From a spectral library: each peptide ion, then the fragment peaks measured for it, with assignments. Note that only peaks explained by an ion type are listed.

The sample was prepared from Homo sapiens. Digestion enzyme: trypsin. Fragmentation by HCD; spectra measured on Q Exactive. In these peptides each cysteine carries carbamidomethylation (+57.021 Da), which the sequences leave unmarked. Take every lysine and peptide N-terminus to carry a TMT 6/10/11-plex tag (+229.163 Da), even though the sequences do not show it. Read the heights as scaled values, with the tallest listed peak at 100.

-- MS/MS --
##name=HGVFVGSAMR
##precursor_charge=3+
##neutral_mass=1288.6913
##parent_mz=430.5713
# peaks
104.053;6(M immonium) 110.071;3(H immonium) 112.087;3(R-NH3 immonium) 120.081;99(F immonium) 157.097;3(GV internal) 158.092;16(y(1)-NH3) 175.090;5(AM-CO internal) 175.119;39(y(1))
184.118;32(b(1)²⁺) 198.088;19(GSA-H2O internal) 203.085;4(AM internal) 212.629;14(b(2)²⁺) 216.098;7(GSA internal) 219.149;15(VF-CO internal) 226.119;2(VGS-H2O internal) 230.170;35(intact tag)
244.129;2(VGS internal) 247.144;3(VF internal) 262.164;6(b(3)²⁺) 289.133;23(y(2)-NH3) 306.160;7(y(2)) 339.235;9(a(1)) 347.138;2(GSAM internal) 360.170;8(y(3)-NH3)
367.230;31(b(1)) 377.197;8(y(3)) 396.256;5(a(2)) 424.251;100(b(2)) 447.202;2(y(4)-NH3) 464.229;13(y(4)) 495.325;43(a(3)) 503.240;7(y(5)-H2O)
504.224;7(y(5)-NH3) 521.250;96(y(5)) 523.320;91(b(3)) 620.319;30(y(6)) 642.393;12(a(4)) 670.388;18(b(4)) 767.387;11(y(7))
ID confidence: secure, 99%

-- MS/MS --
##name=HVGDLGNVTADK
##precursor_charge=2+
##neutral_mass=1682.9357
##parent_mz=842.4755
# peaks
110.071;3(H immonium) 230.171;100(intact tag) 272.125;2(VGD internal) 339.235;19(a(1)) 367.230;53(b(1)) 376.277;52(y(1)) 438.304;4(a(2)) 466.299;20(b(2))
491.305;10(y(2)) 523.322;5(b(3)) 562.342;11(y(3)) 638.348;35(b(4)) 663.390;14(y(4)) 751.434;5(b(5)) 762.460;5(y(5)) 808.456;4(b(6))
922.499;11(b(7)) 933.524;7(y(7)) 934.526;8(y(7)+i) 1021.573;3(b(8)) 1046.607;6(y(8)) 1218.656;7(y(10)) 1317.726;3(y(11))
ID confidence: secure, 99%